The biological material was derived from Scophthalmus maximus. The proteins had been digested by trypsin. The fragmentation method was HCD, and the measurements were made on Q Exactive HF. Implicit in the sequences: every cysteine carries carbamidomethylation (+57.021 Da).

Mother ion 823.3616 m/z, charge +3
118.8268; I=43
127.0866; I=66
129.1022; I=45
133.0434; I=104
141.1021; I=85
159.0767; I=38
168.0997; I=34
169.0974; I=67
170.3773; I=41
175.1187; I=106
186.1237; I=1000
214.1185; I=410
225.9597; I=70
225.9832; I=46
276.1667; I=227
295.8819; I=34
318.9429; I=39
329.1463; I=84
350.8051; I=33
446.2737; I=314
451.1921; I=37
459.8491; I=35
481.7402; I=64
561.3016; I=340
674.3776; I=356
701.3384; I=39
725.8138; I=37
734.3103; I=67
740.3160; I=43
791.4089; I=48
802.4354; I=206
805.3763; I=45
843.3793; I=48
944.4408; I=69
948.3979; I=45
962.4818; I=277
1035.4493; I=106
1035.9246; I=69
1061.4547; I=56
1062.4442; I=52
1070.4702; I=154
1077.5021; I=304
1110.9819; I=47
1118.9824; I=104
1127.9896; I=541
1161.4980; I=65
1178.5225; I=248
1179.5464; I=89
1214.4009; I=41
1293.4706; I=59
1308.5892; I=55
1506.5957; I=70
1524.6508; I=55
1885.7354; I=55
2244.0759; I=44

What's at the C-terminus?
Arginine (R)

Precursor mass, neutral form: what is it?
2467.063 Da; that is (m/z − 1.00728) times 3.

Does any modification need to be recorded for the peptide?
No, nothing to report.

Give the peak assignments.
y1+ +R at 175.1187; y2+ +T at 276.1667; y4+ +GI at 446.2737; y5+ +D at 561.3016; y6+ +I at 674.3776; y7+ +Q at 802.4354; y8+ +C at 962.4818; y8++ at 481.7402; y9+ +D at 1077.5021; y12++ +CET at 734.3103; y13+ +G at 1524.6508; y19++ at 1070.4702; y20++ +D at 1127.9896; b2+ +NV at 214.1185; b3+ +D at 329.1463; b8+ at 843.3793; b9+ +T at 944.4408; b11+ +GC at 1161.4980; b14+ +ETD at 1506.5957; y12-NH3++ at 725.8138; y19-H2O++ at 1061.4547; y20-H2O++ at 1118.9824; a2+ at 186.1237; internal TG at 159.0767; Imm-C(cam) at 133.0434

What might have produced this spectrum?
1. NVDAGKEETGCETDCQIDGITR	99%

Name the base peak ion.
For m/z 186.1237, the assignment is a2+: the first 2 residues (NV), charge 1+, minus CO.

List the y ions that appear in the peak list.
y1, y2, y4, y5, y6, y7, y8, y9, y12, y13, y19 and y20.